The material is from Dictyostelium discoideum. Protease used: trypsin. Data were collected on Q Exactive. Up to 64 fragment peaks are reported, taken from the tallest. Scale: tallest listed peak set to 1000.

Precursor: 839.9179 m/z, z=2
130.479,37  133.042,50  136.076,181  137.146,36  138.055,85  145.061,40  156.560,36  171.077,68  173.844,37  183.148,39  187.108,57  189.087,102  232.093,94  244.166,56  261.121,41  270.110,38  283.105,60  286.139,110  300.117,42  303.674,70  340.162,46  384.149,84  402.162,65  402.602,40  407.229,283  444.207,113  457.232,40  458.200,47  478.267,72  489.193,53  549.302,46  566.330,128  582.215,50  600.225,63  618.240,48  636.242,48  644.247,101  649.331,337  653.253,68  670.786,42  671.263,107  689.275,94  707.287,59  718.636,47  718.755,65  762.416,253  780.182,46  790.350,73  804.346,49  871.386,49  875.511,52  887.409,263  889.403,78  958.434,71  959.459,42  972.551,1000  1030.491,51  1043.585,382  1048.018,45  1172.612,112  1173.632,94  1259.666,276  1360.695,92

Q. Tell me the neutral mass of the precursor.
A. 1677.821 Da; that is (m/z − 1.00728) times 2.

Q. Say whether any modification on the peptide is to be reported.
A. The answer is no.

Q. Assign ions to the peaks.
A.
136.08 imm(Y)
145.06 b2
171.08 int. ST-H2O
189.09 int. ST
232.09 b3
340.16 int. GNAP
402.16 b5-H2O
407.23 y3
478.27 y4
489.19 b6-H2O
566.33 int. PIIGNA
618.24 b7-H2O
636.24 b7
649.33 y6
689.28 b8-H2O
707.29 b8
762.42 y7
804.35 b9
875.51 y8
972.55 y9
1030.49 b11
1043.59 y10
1172.61 y11
1259.67 y12
1360.70 y13

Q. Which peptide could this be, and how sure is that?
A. SGSSTSEAPIIGNAPYK, confident

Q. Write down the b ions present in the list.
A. b2, b3, b7, b8, b9 and b11.

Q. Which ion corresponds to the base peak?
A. The peak at m/z 972.551 is assigned to y9, which represents the last 9 residues (PIIGNAPYK), charge 1+.

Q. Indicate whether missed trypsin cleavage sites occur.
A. No site was missed.

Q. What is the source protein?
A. Integrin beta-like protein A (sibA, Q54KF7), residues 1166 to 1182.